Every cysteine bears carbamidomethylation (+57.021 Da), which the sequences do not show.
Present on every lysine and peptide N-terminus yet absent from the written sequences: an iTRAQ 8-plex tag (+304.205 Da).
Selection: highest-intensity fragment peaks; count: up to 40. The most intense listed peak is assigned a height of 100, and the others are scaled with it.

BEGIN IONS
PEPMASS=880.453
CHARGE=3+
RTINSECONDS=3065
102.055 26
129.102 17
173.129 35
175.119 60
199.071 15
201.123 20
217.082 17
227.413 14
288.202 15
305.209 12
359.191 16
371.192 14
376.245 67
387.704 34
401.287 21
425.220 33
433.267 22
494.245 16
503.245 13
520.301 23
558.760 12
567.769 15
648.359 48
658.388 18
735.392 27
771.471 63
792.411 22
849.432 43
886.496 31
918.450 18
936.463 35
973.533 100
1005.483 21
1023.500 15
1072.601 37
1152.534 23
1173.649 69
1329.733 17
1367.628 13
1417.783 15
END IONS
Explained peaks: 175.119 y1 | 288.202 y2 | 401.287 y3 | 658.388 y5 | 771.471 y6 | 886.496 y7 | 973.533 y8 | 1072.601 y9 | 1173.649 y10 | 1329.733 y12 | 376.245 b1 | 433.267 b2 | 520.301 b3 | 648.359 b4 | 735.392 b5 | 792.411 b6 | 849.432 b7 | 936.463 b8 | 1023.500 b9 | 1152.534 b10 | 1367.628 b13 | 918.450 b8-H2O | 1005.483 b9-H2O | 173.129 internal VT-CO | 199.071 internal SE-H2O | 201.123 internal VT | 217.082 internal SE | 371.192 internal IQE | 102.055 imm(E)
Call: AGSQSGGSSEASGVTVSDIQELIR
Certainty: 0.99
Alternative assignments: none close
Chemical formula: C101[13C]7H183N32[15N]O43 | Intensity explained: 83% | Cleavages seen: 21 of 23 | From protein: 26S proteasome non-ATPase regulatory subunit 9 (PSMD9, A0A452FD51) | Taxon: Capra hircus | Observed mass: 2638.337 Da | Order not shown by the fragments: A11-S12, Q20-E21

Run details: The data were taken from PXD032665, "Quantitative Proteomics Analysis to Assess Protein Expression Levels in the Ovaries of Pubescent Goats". organism=Capra hircus. Proteins were subjected to digestion with trypsin. Spectra from Q Exactive HF.